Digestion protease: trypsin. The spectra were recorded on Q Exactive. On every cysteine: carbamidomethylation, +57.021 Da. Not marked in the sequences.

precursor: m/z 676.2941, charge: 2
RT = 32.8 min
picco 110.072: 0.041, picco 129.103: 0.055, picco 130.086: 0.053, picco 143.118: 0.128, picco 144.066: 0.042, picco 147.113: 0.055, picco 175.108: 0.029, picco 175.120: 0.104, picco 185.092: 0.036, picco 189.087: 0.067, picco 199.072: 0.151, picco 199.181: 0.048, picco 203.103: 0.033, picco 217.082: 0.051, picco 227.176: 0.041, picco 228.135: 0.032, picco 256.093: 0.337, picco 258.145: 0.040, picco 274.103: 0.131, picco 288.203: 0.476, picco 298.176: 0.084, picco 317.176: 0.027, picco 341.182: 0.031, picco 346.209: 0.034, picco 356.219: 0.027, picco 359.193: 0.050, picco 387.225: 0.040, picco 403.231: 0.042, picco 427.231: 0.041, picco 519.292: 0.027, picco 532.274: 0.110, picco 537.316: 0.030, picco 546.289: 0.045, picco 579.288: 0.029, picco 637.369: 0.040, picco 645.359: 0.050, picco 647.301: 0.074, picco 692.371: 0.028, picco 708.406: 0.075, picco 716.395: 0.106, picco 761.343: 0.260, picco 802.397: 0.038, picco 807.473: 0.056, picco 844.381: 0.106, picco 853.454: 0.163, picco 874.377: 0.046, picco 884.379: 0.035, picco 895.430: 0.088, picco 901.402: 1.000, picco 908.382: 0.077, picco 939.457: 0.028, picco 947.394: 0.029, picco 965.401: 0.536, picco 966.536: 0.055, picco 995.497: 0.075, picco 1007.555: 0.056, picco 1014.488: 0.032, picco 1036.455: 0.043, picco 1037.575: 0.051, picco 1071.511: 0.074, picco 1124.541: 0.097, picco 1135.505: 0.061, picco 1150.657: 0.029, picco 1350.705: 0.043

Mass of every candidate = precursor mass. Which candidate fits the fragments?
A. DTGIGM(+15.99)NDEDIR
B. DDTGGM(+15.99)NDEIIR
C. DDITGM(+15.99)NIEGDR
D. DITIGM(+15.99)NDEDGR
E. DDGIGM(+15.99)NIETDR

A; DTGIGM(+15.99)NDEDIR. b and y ions that find a matching peak: 11 for A, 3 for B, 1 for C, 3 for D and 1 for E.

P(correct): 99%
Peaks accounted for: 175.120 y1, 189.087 a2, 199.072 b2-H2O, 217.082 b2, 228.135 GIG internal, 256.093 b3-H2O, 274.103 b3, 288.203 y2, 403.231 y3, 532.274 y4, 647.301 y5, 761.343 y6, 844.381 y7-CH4SO, 901.402 y8-CH4SO, 908.382 y7, 947.394 y8-H2O, 965.401 y8, 1014.488 y9-CH4SO, 1071.511 y10-CH4SO, 1135.505 y10
Probably co-isolated: TTLALHAVAEAQK [z=2] - 147.113 y1, 203.103 b2, 346.209 y3, 387.225 b4, 546.289 y5, 637.369 b6, 645.359 y6, 708.406 b7, 716.395 y7, 807.473 b8, 853.454 y8, 966.536 y9, 1007.555 b10, 1037.575 y10, 1150.657 y11